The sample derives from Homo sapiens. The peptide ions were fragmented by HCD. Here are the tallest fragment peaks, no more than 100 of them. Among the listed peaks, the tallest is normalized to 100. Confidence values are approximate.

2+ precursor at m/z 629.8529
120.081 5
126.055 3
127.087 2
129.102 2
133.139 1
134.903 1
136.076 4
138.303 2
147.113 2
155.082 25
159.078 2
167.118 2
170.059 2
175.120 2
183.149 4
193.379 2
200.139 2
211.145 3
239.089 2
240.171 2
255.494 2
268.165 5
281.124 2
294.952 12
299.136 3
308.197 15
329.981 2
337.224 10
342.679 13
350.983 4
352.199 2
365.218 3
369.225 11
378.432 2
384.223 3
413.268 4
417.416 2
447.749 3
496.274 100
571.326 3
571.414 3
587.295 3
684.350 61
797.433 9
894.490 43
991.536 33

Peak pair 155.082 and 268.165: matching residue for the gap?
The difference is 113.083, which corresponds to leucine or isoleucine (L/I), residue mass 113.084.

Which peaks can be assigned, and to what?
175.120 → y1 +R
369.225 → y3 +PP
587.295 → y5 +SM
684.350 → y6 +P
342.679 → y6^2
797.433 → y7 +L
894.490 → y8 +P
447.749 → y8^2
991.536 → y9 +P
496.274 → y9^2
155.082 → b2 +PG
268.165 → b3 +L
365.218 → b4 +P
352.199 → y3-NH3
127.087 → a2
240.171 → a3
337.224 → a4
183.149 → LP-CO internal
211.145 → LP internal
308.197 → LPP internal

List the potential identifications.
PGLPPLPSMPPR, near certain, 99%